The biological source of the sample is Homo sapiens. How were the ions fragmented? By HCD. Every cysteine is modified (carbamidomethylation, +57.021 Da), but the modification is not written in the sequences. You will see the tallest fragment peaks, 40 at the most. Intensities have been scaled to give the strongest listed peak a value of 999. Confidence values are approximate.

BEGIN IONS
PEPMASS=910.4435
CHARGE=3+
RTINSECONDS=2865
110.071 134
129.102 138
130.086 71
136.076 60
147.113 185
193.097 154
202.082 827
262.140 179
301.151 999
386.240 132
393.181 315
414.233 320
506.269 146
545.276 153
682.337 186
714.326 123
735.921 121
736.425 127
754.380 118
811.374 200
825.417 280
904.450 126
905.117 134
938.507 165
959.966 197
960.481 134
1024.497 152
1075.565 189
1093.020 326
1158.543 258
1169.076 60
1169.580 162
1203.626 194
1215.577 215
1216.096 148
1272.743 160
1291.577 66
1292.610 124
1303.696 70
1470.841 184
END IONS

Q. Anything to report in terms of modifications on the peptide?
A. None.

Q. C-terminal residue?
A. Residue: lysine (K).

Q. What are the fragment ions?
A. 147.11 -> y1 +K, 262.14 -> y2 +D, 393.18 -> y3 +M, 506.27 -> y4 +I, 754.38 -> y6 +TF, 825.42 -> y7 +A, 938.51 -> y8 +L, 1075.57 -> y9 +H, 1203.63 -> y10 +Q, 959.97 -> y16 2+, 1024.50 -> y17 2+ +E, 1093.02 -> y18 2+ +H, 1158.54 -> y19 2+ +M, 202.08 -> b2 +SN, 301.15 -> b3 +V, 414.23 -> b4 +I, 545.28 -> b5 +M, 682.34 -> b6 +H, 811.37 -> b7 +E, 714.33 -> b12 2+, 1169.08 -> b20 2+, 129.10 -> y1-H2O, 130.09 -> y1-NH3, 386.24 -> a4, 904.45 -> precursor-H2O 3+, 110.07 -> immonium H, 136.08 -> immonium Y, 1169.58 -> b20 2+ M+1

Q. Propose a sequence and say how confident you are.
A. SNVIMHETSQYHVQHLATFIMDK [0.99]

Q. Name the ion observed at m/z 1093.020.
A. For m/z 1093.020, the assignment is y18 2+: the last 18 residues (HETSQYHVQHLATFIMDK), charge 2+.